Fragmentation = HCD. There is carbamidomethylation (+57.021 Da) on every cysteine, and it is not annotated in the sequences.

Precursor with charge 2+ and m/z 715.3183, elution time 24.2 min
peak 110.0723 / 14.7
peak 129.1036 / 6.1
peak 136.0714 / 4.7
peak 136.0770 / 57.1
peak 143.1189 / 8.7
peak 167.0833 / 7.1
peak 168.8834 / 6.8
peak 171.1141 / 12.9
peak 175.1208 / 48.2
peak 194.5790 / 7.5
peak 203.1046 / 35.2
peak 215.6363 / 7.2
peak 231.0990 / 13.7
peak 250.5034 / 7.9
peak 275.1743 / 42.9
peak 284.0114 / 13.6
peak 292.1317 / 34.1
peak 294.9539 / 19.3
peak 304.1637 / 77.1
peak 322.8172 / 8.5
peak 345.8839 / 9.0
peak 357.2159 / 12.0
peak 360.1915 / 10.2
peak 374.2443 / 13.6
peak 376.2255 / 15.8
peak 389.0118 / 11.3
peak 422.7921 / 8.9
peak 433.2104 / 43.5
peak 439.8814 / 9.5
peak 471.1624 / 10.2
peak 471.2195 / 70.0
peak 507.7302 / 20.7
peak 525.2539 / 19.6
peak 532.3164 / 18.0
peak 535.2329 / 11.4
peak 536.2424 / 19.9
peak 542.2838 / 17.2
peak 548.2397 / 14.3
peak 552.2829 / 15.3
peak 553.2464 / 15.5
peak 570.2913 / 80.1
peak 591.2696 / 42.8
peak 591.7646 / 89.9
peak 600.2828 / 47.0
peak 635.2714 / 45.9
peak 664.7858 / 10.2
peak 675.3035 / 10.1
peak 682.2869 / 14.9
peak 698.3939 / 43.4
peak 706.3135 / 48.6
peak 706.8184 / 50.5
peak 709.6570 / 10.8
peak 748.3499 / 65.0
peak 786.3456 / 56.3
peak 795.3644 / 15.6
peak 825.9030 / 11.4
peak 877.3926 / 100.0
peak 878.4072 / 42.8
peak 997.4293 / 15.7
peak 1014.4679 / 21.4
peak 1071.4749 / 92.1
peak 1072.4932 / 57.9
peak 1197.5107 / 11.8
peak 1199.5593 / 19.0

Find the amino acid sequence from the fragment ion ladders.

For the precursor at m/z 715.3183 in charge state 2+, the neutral mass is 1428.622 Da.

y ions, from the C-terminus, starting at water plus a proton (19.018):
y1 175.1208: +156.1030 = R
y2 304.1637: +129.0429 = E
y3 433.2104: +129.0467 = E
y4 548.2397: +115.0293 = a gap consistent with D
y5 635.2714: +87.0317 = S
y6 748.3499: +113.0785 = L/I
y7 877.3926: +129.0427 = E
y8 1014.4679: +137.0753 = H
y9 1071.4749: +57.0070 = G
From: last y ion; to: whole peptide (MH+); difference: 358.15 = a gap, not read here

b ladder from the N-terminus, baseline proton = 1.007:
b2 231.0990: +230.0917 = a gap that could be E + T, or M + V
b ion 553.2464: +322.1474 = a gap, not read here
b ion 682.2869: +129.0405 = E
b ion 795.3644: +113.0775 = L/I
b ion 997.4293: +202.0649 = a gap that could be A + M, or D + S
Last b ion to MH+ minus water: 414.19 = a gap, not read here

Across the two ladders, b 231.0990 to the complement of y 1071.4749: 128.06 = Q

These singly charged ions give only part of the sequence: [230.0917]QGHELS[115.0293]EER. I and L are not distinguished.

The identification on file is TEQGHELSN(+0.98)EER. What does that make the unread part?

- TE: calculated 230.090, observed 230.0917
- N(+0.98): calculated 115.027, observed 115.0293
Calculated mass 1428.612 Da; observed 1428.622 Da.

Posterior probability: 99%
Marked peaks: imm H at 110.0723, y1+ at 175.1208, a2+ at 203.1046, b2+ at 231.0990, y2+ at 304.1637, y3+ at 433.2104, y8++ at 507.7302, b5-H2O+ at 535.2329, y9++ at 536.2424, y4+ at 548.2397, b5+ at 553.2464, y10-H2O++ at 591.2696, y10-NH3++ at 591.7646, y10++ at 600.2828, y5+ at 635.2714, y11++ at 664.7858, b6+ at 682.2869, prec-H2O++ at 706.3135, prec-NH3++ at 706.8184, y6+ at 748.3499, b7+ at 795.3644, y7+ at 877.3926, b9+ at 997.4293, y8+ at 1014.4679, y9+ at 1071.4749, y10+ at 1199.5593